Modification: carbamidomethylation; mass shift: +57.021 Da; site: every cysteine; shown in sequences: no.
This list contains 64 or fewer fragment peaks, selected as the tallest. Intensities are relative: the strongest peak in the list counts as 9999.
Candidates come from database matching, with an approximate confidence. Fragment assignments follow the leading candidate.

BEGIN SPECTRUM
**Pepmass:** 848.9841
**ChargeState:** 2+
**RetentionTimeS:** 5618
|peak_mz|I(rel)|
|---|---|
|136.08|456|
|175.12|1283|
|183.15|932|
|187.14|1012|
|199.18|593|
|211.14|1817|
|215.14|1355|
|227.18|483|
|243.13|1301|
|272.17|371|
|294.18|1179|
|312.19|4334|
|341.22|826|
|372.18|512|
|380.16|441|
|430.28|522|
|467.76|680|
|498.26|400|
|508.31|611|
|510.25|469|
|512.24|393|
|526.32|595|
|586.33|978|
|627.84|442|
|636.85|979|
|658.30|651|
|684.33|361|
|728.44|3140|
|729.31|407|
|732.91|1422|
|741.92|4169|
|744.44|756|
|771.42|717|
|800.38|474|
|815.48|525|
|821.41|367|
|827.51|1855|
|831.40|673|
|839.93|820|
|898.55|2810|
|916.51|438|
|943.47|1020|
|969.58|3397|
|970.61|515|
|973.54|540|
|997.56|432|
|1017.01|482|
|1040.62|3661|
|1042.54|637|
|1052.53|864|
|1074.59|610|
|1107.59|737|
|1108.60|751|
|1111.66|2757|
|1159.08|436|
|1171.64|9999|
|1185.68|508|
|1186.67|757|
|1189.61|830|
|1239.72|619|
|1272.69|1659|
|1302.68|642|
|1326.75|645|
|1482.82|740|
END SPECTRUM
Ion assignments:
- 1171.64: y13
- 312.19: b3
- 741.92: y16^2
- 211.14: int(LP)
- 1272.69: y14
- 732.91: y16-H2O^2
- 215.14: b2
- 175.12: y1
- 294.18: b3-H2O
- 187.14: a2
- 636.85: y14^2
- 586.33: y13^2
- 183.15: int(LP-CO)
- 744.44: y8
- 1482.82: y16
- 508.31: b5-H2O
- 1074.59: y12
- 526.32: b5
- 973.54: y11
- 815.48: y9
- 627.84: y14-H2O^2
Ranking: {"TLPLTPTGTAGVSVAGVR": "99%"}
Elemental formula: C74H129N21O24
Theoretical neutral mass: 1695.9519 Da
Mass error: +1.0 ppm
Precursor neutral mass: 1695.954 Da
Stretches of unproven order: T1-L2, G8-T9, G11-V17
Probably mixed in: GPNGALFVGDPEVVAEK (2+), giving y7 771.42, y9 943.47, y10 1042.54, y11 1189.61

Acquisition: The protein sample was treated with trypsin for digestion. The instrument was Orbitrap Exploris 480, and the fragmentation method was HCD.